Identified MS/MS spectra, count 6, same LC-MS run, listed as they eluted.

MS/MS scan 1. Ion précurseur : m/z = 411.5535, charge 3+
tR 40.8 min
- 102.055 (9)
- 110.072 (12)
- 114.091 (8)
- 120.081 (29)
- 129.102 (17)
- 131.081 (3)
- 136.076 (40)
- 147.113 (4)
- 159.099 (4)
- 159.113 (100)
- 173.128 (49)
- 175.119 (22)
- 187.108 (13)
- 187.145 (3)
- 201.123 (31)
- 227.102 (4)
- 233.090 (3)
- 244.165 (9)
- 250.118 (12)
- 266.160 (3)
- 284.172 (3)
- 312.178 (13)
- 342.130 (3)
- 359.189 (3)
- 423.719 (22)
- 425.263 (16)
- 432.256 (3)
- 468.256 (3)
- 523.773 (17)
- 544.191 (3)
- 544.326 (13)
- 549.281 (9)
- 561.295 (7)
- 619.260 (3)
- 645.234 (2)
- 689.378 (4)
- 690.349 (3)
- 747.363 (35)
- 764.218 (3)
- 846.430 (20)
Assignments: 147.113 is y_1 +K, 432.256 is y_3 +ER, 561.295 is y_4 +E, 747.363 is y_6 +GE, 846.430 is y_7 +V, 423.719 is y_7++, 523.773 is y_9++ +SL, 187.108 is b_2 +SV, 129.102 is y_1-H2O, 159.113 is a_2, 102.055 is Imm-E
Rank 1: SVSLVGEEERK [very strong]
Chemical formula: C51H89N15O20
Backbone bonds with an ion: 6 of 10
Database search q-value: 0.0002

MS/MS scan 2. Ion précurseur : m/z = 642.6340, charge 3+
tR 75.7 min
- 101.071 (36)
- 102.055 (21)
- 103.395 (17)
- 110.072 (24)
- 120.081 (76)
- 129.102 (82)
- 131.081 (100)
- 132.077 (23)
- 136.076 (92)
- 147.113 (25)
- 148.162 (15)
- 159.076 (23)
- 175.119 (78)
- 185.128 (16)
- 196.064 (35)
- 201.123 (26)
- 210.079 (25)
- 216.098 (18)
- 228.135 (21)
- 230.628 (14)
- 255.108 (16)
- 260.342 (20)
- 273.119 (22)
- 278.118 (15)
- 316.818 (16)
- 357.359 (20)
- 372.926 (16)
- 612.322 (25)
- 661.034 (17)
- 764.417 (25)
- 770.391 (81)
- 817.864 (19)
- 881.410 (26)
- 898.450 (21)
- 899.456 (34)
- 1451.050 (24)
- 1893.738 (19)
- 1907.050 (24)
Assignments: 175.119 is y_1 +R, 612.322 is y_5, 770.391 is y_7 +SA, 898.450 is y_8 +Q, 159.076 is b_2 +SA, 273.119 is b_3 +N, 255.108 is b_3-H2O, 131.081 is a_2, 216.098 is int. QS, 228.135 is int. VQ, 101.071 is Imm-Q, 110.072 is Imm-H, 120.081 is Imm-F, 136.076 is Imm-Y
Rank 1: SANQFYSMVQSANSHVR [strong]
Chemical formula: C81H124N26O27S
Backbone bonds with an ion: 6 of 16
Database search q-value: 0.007

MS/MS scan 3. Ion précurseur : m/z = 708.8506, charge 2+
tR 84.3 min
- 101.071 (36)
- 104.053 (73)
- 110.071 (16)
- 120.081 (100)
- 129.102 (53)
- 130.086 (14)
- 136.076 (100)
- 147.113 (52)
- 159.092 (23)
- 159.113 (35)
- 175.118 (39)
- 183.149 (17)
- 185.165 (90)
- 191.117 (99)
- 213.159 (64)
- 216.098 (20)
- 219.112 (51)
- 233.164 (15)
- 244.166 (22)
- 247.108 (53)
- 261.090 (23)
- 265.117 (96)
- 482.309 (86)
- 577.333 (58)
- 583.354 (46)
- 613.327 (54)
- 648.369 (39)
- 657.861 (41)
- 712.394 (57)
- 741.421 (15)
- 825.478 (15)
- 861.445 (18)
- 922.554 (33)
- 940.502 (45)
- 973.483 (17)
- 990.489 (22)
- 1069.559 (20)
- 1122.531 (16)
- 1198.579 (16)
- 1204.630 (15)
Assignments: 175.118 is y_1 +R, 482.309 is y_4 +PPI, 583.354 is y_5 +T, 712.394 is y_6 +E, 825.478 is y_7 +I, 940.502 is y_8 +D, 1069.559 is y_9 +E, 1198.579 is y_10 +E, 219.112 is b_2 +AF, 191.117 is a_2, 120.081 is Imm-F
Rank 1: AFEEDIETPPIR [very strong]
Chemical formula: C63H97N15O22
Backbone bonds with an ion: 8 of 11
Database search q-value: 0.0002

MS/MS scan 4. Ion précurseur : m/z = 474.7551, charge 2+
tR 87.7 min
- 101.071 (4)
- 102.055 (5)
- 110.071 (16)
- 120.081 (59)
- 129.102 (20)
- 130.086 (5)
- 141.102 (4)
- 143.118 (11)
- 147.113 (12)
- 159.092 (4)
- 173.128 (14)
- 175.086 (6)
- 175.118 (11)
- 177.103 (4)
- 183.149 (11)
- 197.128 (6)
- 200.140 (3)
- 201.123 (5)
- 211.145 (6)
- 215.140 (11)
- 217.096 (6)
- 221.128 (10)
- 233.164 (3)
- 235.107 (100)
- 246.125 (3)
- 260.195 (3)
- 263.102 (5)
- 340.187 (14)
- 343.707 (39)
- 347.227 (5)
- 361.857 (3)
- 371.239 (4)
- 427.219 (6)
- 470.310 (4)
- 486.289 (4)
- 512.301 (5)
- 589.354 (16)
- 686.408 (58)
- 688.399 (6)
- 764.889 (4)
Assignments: 147.113 is y_1 +K, 260.195 is y_2 +I, 347.227 is y_3 +S, 589.354 is y_5 +LE, 686.408 is y_6 +P, 343.707 is y_6++, 263.102 is b_2 +DF, 129.102 is y_1-H2O, 130.086 is y_1-NH3, 235.107 is a_2, 173.128 is int. SI-CO, 183.149 is int. PL-CO, 201.123 is int. SI, 211.145 is int. PL, 340.187 is int. PLE, 427.219 is int. PLES, 102.055 is Imm-E, 120.081 is Imm-F
Rank 1: DFPLESIK [very strong]
Chemical formula: C44H69N9O14
Backbone bonds with an ion: 5 of 7
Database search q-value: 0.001

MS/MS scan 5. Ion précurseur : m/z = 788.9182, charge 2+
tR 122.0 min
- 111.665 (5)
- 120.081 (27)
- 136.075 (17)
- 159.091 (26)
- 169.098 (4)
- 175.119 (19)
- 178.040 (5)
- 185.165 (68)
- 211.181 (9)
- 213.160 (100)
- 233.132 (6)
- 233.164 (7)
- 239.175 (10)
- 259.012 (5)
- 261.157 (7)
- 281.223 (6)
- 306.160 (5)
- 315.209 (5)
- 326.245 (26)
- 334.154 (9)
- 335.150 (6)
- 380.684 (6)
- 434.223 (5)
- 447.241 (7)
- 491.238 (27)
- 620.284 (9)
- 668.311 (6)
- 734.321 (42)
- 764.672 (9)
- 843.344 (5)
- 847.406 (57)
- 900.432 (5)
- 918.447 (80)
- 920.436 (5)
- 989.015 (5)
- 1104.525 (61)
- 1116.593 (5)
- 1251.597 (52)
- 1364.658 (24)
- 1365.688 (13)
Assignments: 175.119 is y_1 +R, 335.150 is y_2 +C[Carbamidomethyl], 434.223 is y_3 +V, 491.238 is y_4 +G, 620.284 is y_5 +E, 734.321 is y_6 +N, 847.406 is y_7 +L, 918.447 is y_8 +A, 1104.525 is y_9 +W, 1251.597 is y_10 +F, 1364.658 is y_11 +I, 213.160 is b_2 +LV, 326.245 is b_3 +I, 900.432 is y_8-H2O, 185.165 is a_2, 233.164 is int. IF-CO, 261.157 is int. IF, 306.160 is int. FW-CO, 334.154 is int. FW, 447.241 is int. IFW, 120.081 is Imm-F, 159.091 is Imm-W
Rank 1: LVIFWALNEGVC[Carbamidomethyl]R [very strong]
Chemical formula: C73H113N19O18S
Backbone bonds with an ion: 11 of 12
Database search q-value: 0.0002

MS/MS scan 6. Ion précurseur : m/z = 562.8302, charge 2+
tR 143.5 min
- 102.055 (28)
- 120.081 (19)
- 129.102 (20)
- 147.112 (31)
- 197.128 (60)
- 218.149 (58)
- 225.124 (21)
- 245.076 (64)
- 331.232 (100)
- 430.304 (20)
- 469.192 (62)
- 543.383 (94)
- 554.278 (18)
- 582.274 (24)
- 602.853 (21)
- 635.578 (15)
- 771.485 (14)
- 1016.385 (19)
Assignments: 147.112 is y_1 +K, 218.149 is y_2 +A, 331.232 is y_3 +L, 430.304 is y_4 +V, 543.383 is y_5 +L, 771.485 is y_7 +DI, 225.124 is b_2 +[Gln->pyro-Glu]-QL, 469.192 is b_4 +ED, 582.274 is b_5 +I, 129.102 is y_1-H2O, 197.128 is a_2, 554.278 is a_5, 245.076 is int. ED, 102.055 is Imm-E
Rank 1: [Gln->pyro-Glu]-QLEDILVLAK [very strong]
Chemical formula: C52H89N11O16
Backbone bonds with an ion: 8 of 9
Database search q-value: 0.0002

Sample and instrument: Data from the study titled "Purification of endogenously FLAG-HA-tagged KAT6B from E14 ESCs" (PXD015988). Source species: Mus musculus. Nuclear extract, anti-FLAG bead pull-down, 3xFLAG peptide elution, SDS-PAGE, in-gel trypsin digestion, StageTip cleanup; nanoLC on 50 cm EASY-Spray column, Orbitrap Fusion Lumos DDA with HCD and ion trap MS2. Sample conditions: strain: E14 embryonic stem cells; material: nuclear extract; genotype: endogenous N-terminal FLAG-HA-tagged Kat6b; treatment: FLAG affinity purification, bait KAT6B; extract: anti-FLAG pull-down eluate, in-gel trypsin digest. The peptides result from digestion with trypsin. Instrument and fragmentation method: Orbitrap Fusion Lumos, HCD.